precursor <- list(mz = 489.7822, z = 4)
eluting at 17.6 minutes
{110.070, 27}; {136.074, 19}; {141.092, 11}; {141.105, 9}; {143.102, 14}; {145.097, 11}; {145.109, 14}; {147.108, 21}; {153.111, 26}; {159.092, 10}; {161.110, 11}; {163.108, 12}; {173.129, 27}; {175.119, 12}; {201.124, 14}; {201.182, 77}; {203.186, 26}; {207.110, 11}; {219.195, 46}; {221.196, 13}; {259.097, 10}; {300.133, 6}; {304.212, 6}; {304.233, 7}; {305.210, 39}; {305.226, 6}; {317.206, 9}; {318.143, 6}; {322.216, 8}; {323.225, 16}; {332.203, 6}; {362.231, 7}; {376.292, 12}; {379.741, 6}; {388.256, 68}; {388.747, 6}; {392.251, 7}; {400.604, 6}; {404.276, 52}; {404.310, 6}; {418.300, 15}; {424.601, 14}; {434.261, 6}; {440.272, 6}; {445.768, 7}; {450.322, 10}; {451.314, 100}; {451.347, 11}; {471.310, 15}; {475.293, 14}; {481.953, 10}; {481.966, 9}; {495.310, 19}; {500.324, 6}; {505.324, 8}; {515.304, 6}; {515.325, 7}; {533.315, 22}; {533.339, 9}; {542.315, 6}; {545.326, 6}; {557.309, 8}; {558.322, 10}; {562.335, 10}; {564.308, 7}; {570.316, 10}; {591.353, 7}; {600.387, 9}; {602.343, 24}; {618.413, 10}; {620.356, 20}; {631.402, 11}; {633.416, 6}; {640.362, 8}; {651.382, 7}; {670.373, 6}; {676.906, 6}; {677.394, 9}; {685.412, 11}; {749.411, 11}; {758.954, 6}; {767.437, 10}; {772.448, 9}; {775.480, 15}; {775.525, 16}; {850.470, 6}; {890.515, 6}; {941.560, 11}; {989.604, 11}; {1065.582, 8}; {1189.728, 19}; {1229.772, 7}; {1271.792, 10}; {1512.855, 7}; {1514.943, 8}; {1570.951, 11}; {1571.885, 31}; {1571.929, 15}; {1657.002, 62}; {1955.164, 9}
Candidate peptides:
#1 [+304.2054]-VESFTVVDPAK[+304.2054]R (99%)
Modifications: an iTRAQ 8-plex tag on the N-terminus and an iTRAQ 8-plex tag on K11; Elemental formula: C74[13C]14H146N22[15N]2O25; Precursor mass error: -15.5 ppm; Share of listed intensity explained: 24%; Bonds covered: 9 of 11
Ions assigned:
388.256 → y_4²⁺
404.276 → b_1
305.210 → cleaved tag
602.343 → b_3-H2O
533.315 → b_2
620.356 → b_3
1189.728 → y_8
495.310 → y_6²⁺
376.292 → a_1
175.119 → y_1
749.411 → b_4-H2O
989.604 → y_6
767.437 → b_4
505.324 → a_2
445.768 → y_5²⁺
515.304 → b_2-H2O
850.470 → b_5-H2O
304.212 → y_2²⁺
379.741 → y_4-NH3²⁺

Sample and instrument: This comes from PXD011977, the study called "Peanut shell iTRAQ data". The material is from Arachis hypogaea. The sample: run type: fraction series; material: shell; extract: high-pH reversed-phase peptide fraction; itraq channels: mixed treatment conditions. Protease: trypsin. Spectra from TripleTOF 5600.